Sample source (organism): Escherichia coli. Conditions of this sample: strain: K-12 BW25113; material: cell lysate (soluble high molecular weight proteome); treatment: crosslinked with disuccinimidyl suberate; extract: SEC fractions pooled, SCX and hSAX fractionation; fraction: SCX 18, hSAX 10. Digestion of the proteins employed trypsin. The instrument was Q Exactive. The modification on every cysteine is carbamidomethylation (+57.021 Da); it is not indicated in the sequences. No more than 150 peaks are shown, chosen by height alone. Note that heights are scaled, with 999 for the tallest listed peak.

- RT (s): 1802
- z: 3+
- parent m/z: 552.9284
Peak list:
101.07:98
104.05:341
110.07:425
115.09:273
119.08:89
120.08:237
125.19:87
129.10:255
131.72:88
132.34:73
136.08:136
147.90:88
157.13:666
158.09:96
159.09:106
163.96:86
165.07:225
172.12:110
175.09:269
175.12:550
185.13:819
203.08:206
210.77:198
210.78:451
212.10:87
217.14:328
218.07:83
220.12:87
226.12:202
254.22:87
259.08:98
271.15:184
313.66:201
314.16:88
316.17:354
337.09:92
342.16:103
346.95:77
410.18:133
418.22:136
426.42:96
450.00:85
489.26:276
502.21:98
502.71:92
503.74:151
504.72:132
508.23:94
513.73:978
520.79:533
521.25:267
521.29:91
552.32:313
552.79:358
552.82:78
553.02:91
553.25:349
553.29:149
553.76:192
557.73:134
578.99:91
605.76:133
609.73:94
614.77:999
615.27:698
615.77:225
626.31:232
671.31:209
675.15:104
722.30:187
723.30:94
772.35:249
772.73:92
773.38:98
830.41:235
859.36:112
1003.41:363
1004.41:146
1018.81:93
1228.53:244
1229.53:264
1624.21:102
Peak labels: 175.12 y1 | 722.30 y5 | 859.36 y6 | 1003.41 y8 | 502.21 y8^2+ | 1228.53 y10 | 614.77 y10^2+ | 671.31 y11^2+ | 772.35 y13^2+ | 185.13 b2 | 316.17 b3 | 158.09 y1-NH3 | 557.73 y9-NH3^2+ | 605.76 y10-H2O^2+ | 157.13 a2 | 175.09 internal AM-CO | 203.08 internal AM | 226.12 internal PQ | 410.18 internal QGSH | 101.07 Q immonium | 104.05 M immonium | 110.07 H immonium | 159.09 W immonium | 502.71 y8^2+ M+1 | 615.27 y10^2+ M+1 | 615.77 y10^2+ M+2 | 723.30 y5 M+1 | 1004.41 y8 M+1 | 1229.53 y10 M+1
Peptide call: IAMLPQGSHCNSWR
Match confidence: near certain, 99%
Alternatives: none
Mods: only the fixed ones | Formula: C70H109N23O20S2 | Calculated mass: 1655.7661 Da | Mass error: -1.6 ppm | Cleavages seen: 8 of 13 | Taxon: Escherichia coli | Measured neutral mass: 1655.763 Da